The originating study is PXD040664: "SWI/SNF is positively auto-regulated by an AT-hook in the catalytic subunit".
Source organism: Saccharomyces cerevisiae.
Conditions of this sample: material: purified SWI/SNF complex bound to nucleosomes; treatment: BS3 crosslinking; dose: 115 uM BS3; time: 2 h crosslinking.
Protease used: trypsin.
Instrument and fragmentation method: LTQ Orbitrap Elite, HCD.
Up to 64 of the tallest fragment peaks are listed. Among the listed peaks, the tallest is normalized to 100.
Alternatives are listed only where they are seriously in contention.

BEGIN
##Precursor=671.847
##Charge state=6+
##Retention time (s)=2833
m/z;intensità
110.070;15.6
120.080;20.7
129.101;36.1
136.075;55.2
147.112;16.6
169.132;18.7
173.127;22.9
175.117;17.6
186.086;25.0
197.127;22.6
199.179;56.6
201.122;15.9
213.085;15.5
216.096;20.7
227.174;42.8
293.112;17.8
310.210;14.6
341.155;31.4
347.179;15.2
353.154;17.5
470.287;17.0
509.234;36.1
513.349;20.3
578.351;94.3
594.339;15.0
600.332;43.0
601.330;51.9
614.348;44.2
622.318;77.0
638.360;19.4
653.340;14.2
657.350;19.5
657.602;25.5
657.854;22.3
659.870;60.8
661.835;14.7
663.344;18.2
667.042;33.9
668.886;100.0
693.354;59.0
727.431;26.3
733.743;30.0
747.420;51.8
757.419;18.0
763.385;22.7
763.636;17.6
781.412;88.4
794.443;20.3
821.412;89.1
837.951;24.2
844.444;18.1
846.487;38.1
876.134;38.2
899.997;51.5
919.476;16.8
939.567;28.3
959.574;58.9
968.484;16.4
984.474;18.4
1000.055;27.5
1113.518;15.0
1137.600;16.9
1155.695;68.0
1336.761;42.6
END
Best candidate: HEELLAQYESQAPDGSASISLPN[Deamidated]HIPSVNPSNKPIKR with an M+1 precursor
Probability correct: 85%
Not ruled out: none of these (confidence 15%)
Modified residues: deamidation on N23 | Molecular formula: C175H278N50O59 | Theoretical neutral mass: 4024.0290 Da | Protein: SWI/SNF global transcription activator complex subunit SWP82 (SWP82, P43554) | Residues: 345-381 | Protein's organism: Saccharomyces cerevisiae | Order not fixed by the main ion series: H1-L4, S10-A12, P13-S16, S18-I19, S20-L21, P22-I25, P26-N29, P30-K33, P34-K36
Explained peaks:
110.070	immonium H
136.075	immonium Y
173.127	internal SI-CO
175.117	y1
199.179	internal LL-CO
201.122	internal SI
213.085	internal PD
216.096	internal SQ
227.174	internal LL
293.112	internal YE
347.179	b6²⁺
470.287	y8²⁺
509.234	b4
513.349	y4
600.332	y16³⁺
622.318	b5
667.042	y18³⁺
668.886	y12²⁺
693.354	b6
733.743	y20³⁺
757.419	y21³⁺
821.412	b7
876.134	y25³⁺
899.997	y16²⁺
939.567	y8
984.474	b8
1000.055	y18²⁺
1113.518	b9
1336.761	y12